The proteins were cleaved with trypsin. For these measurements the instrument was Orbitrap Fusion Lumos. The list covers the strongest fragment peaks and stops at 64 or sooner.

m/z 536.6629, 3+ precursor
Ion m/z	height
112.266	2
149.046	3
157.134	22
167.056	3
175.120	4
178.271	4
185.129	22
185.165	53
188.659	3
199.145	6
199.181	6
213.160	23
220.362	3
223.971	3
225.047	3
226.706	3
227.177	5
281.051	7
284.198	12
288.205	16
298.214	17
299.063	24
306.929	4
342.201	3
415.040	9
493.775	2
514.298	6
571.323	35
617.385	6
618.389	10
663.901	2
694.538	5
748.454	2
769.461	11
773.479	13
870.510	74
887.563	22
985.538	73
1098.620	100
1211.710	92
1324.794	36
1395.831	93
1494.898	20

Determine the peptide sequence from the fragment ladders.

The 3+ precursor at m/z 536.6629 corresponds to a neutral mass of 1606.967 Da.

Start at 19.018 (water plus a proton) and follow the y series from the C-terminus:
y1 175.120: +156.102 = R
y2 288.205: +113.085 = L/I
y4 514.298: +226.093 = possibly E + P
y5 571.323: +57.025 = G
y(n) 769.461: +198.138 = perhaps V + V
y(n) 870.510: +101.049 = T
y(n) 985.538: +115.028 = D
y(n) 1098.620: +113.082 = L/I
y(n) 1211.710: +113.090 = L/I
y(n) 1324.794: +113.084 = L/I
y(n) 1395.831: +71.037 = A
y(n) 1494.898: +99.067 = V
Step from the last y ion to MH+: 113.08 = L/I

Start at 1.007 (a proton) and follow the b series from the N-terminus:
b2 213.160: +212.153 = possibly L/I + V
b3 284.198: +71.038 = A

These singly charged ions give only part of the sequence: LVALLLDT(198.138 Da)G(226.093 Da)LR. Each L may be isoleucine.

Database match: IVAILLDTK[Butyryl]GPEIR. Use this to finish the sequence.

198.138 Da is K[Butyryl], whose residues add up to 198.137.
226.093 Da is PE, whose residues add up to 226.095.
Peptide mass: 1606.966 Da (calculated).

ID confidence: 0.90
Peak identities: y9+ (1098.620); y12+ (1395.831); y10+ (1211.710); y7+ (870.510); y8+ (985.538); a2+ (185.165); y11+ (1324.794); y5+ (571.323); b2+ (213.160); int AI-CO (157.134); int AI (185.129); y13+ (1494.898); int AIL (298.214); y2+ (288.205); b3+ (284.198); y6+ (769.461); y4+ (514.298); int IL-CO (199.181); int IL (227.177); y1+ (175.120)